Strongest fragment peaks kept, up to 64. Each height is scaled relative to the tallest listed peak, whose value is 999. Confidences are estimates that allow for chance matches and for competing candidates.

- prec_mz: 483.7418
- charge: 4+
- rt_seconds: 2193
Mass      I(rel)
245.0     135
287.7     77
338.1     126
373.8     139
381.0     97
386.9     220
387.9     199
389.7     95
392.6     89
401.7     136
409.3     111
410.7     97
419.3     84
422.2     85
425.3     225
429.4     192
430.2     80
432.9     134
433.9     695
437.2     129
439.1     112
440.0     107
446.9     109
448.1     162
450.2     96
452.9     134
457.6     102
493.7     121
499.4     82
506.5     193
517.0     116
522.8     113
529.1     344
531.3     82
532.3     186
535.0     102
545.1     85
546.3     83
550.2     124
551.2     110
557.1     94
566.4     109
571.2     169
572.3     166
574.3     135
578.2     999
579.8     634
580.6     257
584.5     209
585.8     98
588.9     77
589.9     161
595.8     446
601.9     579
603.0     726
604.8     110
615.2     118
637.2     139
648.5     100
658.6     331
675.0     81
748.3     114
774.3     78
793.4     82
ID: AEHVAEHPDLAKKQTEE (high)
Calculated monoisotopic mass: 1930.9385 Da
Intensity explained: 32%
Bonds covered: 10 of 16
Source protein: LETM1 domain-containing protein mdm28, mitochondrial (mdm28, O13920)
Residues: 433-449
Precursor neutral mass: 1930.938 Da
Order not shown by the fragments: A1-E2, A5-E6, D9-L10, K13-E16
Ion assignments: 338.1 is b3; 433.9 is b12 3+; 437.2 is b4; 531.3 is y9 2+; 550.2 is b10 2+; 578.2 is y15 3+; 579.8 is y10 2+; 585.8 is b11 2+; 595.8 is b16 3+; 637.2 is b6; 648.5 is y11 2+; 748.3 is y13 2+; 774.3 is b7

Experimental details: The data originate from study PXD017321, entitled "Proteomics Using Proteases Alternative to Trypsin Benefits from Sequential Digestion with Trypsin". The sample was sourced from Schizosaccharomyces pombe OY26. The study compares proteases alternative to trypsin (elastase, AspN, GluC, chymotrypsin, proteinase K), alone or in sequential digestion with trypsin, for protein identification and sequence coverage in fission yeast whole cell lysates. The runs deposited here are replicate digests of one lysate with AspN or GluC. Conditions of this sample: strain: oy26; material: whole cell lysate; extract: in-gel digest with GluC. Enzymatic digestion was performed using Glu-C. Fragmentation: CID; instrument: LTQ Orbitrap Elite. MS2 resolution: low (0.5 m/z tolerance).